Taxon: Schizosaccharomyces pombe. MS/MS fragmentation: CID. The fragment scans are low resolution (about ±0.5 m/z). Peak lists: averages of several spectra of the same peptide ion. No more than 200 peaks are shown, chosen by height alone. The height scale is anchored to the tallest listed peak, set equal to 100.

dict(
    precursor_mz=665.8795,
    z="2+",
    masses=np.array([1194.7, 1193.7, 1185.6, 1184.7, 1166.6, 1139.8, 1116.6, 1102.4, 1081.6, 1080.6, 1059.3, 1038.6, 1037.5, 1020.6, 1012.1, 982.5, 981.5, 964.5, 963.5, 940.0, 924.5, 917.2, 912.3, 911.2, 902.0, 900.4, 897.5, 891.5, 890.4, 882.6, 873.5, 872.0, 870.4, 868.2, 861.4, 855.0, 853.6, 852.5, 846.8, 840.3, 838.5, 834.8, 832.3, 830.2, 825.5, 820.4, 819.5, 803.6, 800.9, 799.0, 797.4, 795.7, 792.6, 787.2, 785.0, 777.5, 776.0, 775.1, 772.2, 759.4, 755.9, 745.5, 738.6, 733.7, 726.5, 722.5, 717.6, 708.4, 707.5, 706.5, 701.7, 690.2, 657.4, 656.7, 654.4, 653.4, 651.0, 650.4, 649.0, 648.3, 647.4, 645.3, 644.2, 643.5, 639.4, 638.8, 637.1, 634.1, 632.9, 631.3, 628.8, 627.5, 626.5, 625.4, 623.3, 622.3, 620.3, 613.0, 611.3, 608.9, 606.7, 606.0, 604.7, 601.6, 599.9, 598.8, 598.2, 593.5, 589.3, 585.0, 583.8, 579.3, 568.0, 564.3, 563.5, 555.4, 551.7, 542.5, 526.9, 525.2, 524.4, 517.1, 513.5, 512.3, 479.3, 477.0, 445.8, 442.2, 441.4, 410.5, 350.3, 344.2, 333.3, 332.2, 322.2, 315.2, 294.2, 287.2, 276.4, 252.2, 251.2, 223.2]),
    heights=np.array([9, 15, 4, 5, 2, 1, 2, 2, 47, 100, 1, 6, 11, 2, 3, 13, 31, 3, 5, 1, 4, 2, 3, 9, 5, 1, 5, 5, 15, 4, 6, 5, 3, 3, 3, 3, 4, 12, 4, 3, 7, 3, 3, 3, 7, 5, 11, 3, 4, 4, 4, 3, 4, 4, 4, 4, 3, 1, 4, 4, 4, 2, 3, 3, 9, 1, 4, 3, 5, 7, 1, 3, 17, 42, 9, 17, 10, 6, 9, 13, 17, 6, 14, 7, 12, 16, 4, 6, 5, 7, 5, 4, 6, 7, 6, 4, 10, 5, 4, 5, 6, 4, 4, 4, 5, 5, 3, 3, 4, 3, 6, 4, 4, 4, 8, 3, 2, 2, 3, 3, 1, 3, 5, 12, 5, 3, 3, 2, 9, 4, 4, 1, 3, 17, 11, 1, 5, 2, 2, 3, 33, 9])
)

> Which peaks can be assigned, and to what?
294.2 -> y_2 +FK | 441.4 -> y_3 +F | 512.3 -> y_4 +A | 625.4 -> y_5 +I | 852.5 -> y_7 +NL | 981.5 -> y_8 +E | 1080.6 -> y_9 +V | 1193.7 -> y_10 +L | 251.2 -> b_2 +HL | 350.3 -> b_3 +V | 479.3 -> b_4 +E | 819.5 -> b_7 +NLI | 890.4 -> b_8 +A | 1037.5 -> b_9 +F | 1184.7 -> b_10 +F | 963.5 -> y_8-H2O | 332.2 -> b_3-H2O | 873.5 -> b_8-NH3 | 1020.6 -> b_9-NH3 | 1166.6 -> b_10-H2O | 223.2 -> a_2 | 322.2 -> a_3 | 656.7 -> prec-H2O²⁺ | 442.2 -> y_3+i | 820.4 -> b_7+i | 853.6 -> y_7+i | 891.5 -> b_8+i | 982.5 -> y_8+i | 1038.6 -> b_9+i | 1081.6 -> y_9+i | 1185.6 -> b_10+i | 1194.7 -> y_10+i

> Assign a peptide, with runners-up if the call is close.
HLVENLIAFFK, 0.99

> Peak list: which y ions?
y2, y3, y4, y5, y7, y8, y9 and y10.

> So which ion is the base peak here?
That peak, m/z 1080.6, is y_9: the last 9 residues (VENLIAFFK), charge 1+.